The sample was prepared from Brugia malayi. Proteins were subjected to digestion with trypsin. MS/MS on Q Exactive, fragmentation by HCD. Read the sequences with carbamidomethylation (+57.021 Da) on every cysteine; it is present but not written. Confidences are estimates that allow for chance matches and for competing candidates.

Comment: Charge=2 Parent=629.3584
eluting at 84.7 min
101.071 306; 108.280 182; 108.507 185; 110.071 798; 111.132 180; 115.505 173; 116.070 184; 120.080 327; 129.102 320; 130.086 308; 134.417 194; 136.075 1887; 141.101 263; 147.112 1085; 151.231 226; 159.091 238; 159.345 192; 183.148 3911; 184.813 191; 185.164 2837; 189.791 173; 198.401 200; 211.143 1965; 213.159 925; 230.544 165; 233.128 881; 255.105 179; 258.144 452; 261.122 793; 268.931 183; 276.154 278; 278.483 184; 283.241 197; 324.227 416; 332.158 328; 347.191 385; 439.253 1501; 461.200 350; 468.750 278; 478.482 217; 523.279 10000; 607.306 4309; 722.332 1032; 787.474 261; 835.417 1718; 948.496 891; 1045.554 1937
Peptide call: VIPLLDPYAEK
Assignment confidence: 0.99
Close rivals: none
Mods: none
Elemental formula: C60H96N12O17
Theoretical neutral mass: 1256.7016 Da
Error: +0.5 ppm
Bond coverage: 8 of 10
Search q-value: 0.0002
Precursor neutral mass: 1256.702 Da
Residues whose order the peaks leave open: V1-I2, P7-Y8
Annotated peaks:
523.279	y9(2+)
607.306	y5
183.148	internal-IP-CO
185.164	a2
211.143	internal-IP
1045.554	y9
136.075	immonium Y
835.417	y7
439.253	internal-PLLD
147.112	y1
722.332	y6
213.159	b2
948.496	y8
233.128	internal-PY-CO
261.122	internal-PY
258.144	y2-H2O
324.227	internal-IPL
347.191	y3
461.200	internal-PYAE
332.158	internal-PYA
129.102	y1-H2O
130.086	y1-NH3
276.154	y2